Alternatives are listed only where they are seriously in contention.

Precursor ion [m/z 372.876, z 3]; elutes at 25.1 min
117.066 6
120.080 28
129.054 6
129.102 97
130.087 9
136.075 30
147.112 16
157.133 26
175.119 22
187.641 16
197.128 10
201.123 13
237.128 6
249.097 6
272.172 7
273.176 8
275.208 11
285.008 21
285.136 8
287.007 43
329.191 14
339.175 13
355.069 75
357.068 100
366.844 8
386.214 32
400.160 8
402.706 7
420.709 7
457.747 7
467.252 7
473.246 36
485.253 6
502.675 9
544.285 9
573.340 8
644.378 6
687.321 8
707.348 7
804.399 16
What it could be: {"ALKPYASGGPR": 0.99}
Molecular formula: C50H81N15O14 | Calculated monoisotopic mass: 1115.6087 Da | Matched intensity: 32% | Termini: one end was not made by the enzyme | Order not fixed by the main ion series: A1-K3
Ions assigned:
175.119,y1 +R
272.172,y2 +P
329.191,y3 +G
386.214,y4 +G
473.246,y5 +S
237.128,y5^2
544.285,y6 +A
707.348,y7 +Y
804.399,y8 +P
402.706,y8^2
573.340,b5
644.378,b6 +A
457.747,y9-18^2
197.128,b4-17^2
157.133,a2
136.075,Y immonium

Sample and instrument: The origin of the sample is Cricetulus griseus. Experimental condition: strain: CHO-K1 (monoclonal antibody producing); material: cells; medium: SFM-II; treatment: 37 °C (no shift). Digestion protease: trypsin. Acquisition: HCD on Orbitrap Eclipse.